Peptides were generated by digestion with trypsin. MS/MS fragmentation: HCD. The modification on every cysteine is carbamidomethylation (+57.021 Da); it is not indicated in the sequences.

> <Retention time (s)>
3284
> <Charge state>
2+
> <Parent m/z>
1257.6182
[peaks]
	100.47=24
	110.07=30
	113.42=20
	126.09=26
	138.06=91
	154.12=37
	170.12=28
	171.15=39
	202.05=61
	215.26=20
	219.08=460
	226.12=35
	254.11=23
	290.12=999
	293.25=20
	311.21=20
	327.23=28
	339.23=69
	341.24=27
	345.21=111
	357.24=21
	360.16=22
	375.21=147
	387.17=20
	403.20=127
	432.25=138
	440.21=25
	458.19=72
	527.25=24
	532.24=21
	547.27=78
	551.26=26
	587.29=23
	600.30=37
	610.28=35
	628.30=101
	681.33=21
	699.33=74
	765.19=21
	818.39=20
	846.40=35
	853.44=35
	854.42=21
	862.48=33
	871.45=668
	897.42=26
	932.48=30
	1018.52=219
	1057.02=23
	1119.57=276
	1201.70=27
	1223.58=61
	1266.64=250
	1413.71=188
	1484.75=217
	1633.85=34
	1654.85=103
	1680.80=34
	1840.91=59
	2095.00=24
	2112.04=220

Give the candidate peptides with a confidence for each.
#1 AM(+15.99)ALPSSGEGLAFFTFPNIDSPTK, probability 99%

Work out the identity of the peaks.
y3 = 345.21, y4 = 432.25, y5 = 547.27, y8 = 871.45, y9 = 1018.52, y10 = 1119.57, y11 = 1266.64, y12 = 1413.71, y13 = 1484.75, y15 = 1654.85, y17 = 1840.91, y20 = 2112.04, b2 = 219.08, b3 = 290.12, b4 = 403.20, b6 = 587.29, y8-18 = 853.44, y8-17 = 854.42, y20-17 = 2095.00, b3-64 = 226.12, a4 = 375.21, internal PNID = 440.21, internal PSSGE = 458.19, internal PNIDS = 527.25

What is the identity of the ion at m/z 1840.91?
Peak m/z 1840.91 -> y17: the last 17 residues (GEGLAFFTFPNIDSPTK), charge 1+.

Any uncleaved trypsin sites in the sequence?
The peptide contains none.